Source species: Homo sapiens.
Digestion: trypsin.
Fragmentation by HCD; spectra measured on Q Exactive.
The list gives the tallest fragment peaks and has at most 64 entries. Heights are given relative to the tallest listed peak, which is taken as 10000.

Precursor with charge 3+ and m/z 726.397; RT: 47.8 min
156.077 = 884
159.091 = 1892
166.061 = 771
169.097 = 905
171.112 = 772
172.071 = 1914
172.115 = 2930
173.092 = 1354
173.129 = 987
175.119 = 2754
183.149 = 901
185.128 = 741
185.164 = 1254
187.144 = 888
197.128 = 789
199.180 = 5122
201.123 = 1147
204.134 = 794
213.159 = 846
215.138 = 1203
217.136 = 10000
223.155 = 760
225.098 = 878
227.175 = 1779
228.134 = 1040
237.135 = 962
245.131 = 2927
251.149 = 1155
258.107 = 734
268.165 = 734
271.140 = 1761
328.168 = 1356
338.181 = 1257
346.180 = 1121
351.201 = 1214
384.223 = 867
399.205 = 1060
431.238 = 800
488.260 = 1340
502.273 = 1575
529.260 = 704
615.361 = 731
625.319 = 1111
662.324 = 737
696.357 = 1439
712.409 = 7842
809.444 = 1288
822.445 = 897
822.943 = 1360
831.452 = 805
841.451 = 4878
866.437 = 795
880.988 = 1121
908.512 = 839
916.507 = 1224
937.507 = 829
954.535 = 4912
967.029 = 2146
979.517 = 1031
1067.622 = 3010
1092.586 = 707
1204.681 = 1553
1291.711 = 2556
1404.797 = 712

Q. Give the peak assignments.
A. 217.136 = a2, 712.409 = y7, 199.180 = LI-CO internal, 954.535 = y9, 841.451 = y8, 1067.622 = y10, 245.131 = b2, 175.119 = y1, 1291.711 = y12, 967.029 = y18++, 227.175 = LI internal, 502.273 = y5, 1204.681 = y11, 822.943 = y15-NH3++, 328.168 = b3-H2O, 173.092 = TA internal, 338.181 = ISH internal, 916.507 = y17++, 215.138 = LT internal, 251.149 = HL internal, 201.123 = IS internal, 346.180 = b3, 880.988 = y16++, 399.205 = b4-H2O, 228.134 = VQ internal, 173.129 = IS-CO internal, 822.445 = y15-H2O++, 187.144 = LT-CO internal, 225.098 = SH internal, 937.507 = y9-NH3, 831.452 = y15++, 431.238 = y4, 197.128 = LT-H2O internal, 171.112 = AV internal, 223.155 = HL-CO internal, 185.128 = LA internal, 258.107 = QE internal, 615.361 = y6, 1404.797 = y13

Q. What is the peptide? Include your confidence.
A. MLTAVQEISHLIEPLANAAR, 99%